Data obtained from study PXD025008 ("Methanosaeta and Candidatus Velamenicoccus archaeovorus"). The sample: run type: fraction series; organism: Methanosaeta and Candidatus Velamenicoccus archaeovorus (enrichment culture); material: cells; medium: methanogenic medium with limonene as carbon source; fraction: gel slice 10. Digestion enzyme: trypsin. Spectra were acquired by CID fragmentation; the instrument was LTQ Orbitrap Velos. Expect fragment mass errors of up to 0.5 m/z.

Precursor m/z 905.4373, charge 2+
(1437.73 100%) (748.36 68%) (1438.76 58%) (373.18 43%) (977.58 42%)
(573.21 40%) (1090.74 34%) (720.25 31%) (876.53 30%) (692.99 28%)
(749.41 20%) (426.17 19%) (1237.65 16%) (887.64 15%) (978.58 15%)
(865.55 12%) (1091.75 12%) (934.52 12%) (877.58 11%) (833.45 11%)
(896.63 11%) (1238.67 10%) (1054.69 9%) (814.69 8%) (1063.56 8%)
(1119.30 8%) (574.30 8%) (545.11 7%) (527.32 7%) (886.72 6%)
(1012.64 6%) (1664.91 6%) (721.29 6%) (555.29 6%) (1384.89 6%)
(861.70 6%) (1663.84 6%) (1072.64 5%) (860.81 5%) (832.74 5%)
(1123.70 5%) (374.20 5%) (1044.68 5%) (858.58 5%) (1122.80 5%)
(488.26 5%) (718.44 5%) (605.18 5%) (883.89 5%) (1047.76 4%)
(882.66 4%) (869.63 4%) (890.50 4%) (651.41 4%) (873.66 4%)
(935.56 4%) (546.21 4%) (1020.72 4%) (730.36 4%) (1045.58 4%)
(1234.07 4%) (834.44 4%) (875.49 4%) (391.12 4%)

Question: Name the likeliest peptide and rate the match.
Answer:
#1 [Gln->pyro-Glu]-QAGGEFFLTKPYDPEK (99%)

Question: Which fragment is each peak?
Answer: b(13)+ at 1437.73; y(6)+ at 748.36; b(13)+ 13C at 1438.76; y(3)+ at 373.18; y(8)+ at 977.58; b(6)+ at 573.21; y(9)+ at 1090.74; b(7)+ at 720.25; y(7)+ at 876.53; y(11)++ at 692.99; y(6)+ 13C at 749.41; b(5)+ at 426.17; y(10)+ at 1237.65; y(8)+ 13C at 978.58; y(9)+ 13C at 1091.75; b(9)+ at 934.52; y(7)+ 13C at 877.58; b(8)+ at 833.45; parent-H2O++ at 896.63; y(10)+ 13C at 1238.67; y(14)++ at 814.69; b(6)+ 13C at 574.30; b(15)+ 13C at 1664.91; b(7)+ 13C at 721.29; b(6)-H2O+ at 555.29; y(11)+ at 1384.89; b(15)+ at 1663.84; y(9)-H2O+ at 1072.64; y(3)+ 13C at 374.20; b(10)-H2O+ at 1044.68; y(7)-H2O+ at 858.58; y(4)+ at 488.26; y(5)+ at 651.41; b(9)+ 13C at 935.56; y(6)-H2O+ at 730.36; b(8)+ 13C at 834.44

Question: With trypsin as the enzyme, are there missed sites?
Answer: None present.

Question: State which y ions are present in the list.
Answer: y3, y4, y5, y6, y7, y8, y9, y10, y11 and y14.

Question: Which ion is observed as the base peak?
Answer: Ion: b(13)+. m/z: 1437.73. Corresponds to the first 13 residues (QAGGEFFLTKPYD), charge 1+.